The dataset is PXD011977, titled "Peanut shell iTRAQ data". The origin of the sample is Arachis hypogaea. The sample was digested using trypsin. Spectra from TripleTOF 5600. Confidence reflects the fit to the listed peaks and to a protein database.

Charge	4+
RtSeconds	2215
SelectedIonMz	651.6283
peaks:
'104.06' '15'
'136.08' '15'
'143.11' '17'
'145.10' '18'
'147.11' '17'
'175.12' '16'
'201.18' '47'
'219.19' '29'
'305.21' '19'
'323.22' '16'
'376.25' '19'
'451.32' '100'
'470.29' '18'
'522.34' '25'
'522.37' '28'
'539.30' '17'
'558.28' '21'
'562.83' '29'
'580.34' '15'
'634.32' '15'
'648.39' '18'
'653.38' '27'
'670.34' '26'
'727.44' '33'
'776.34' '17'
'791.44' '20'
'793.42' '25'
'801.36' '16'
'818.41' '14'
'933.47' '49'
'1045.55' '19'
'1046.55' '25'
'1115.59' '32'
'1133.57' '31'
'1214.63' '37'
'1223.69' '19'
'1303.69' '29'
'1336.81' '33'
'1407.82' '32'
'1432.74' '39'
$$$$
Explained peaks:
mz,ion
451.32,y1
727.44,y3
470.29,b3²⁺
562.83,b5²⁺
1336.81,b7
1407.82,b8
Top candidate: [+304.2054]-K[+304.2054]SN[+0.9840]GQVLAINEIFEK[+304.2054]
Conf.: about even, 50%
Lower-ranked matches: another sequence or form (about even, 50%)
Measured neutral mass: 2602.484 Da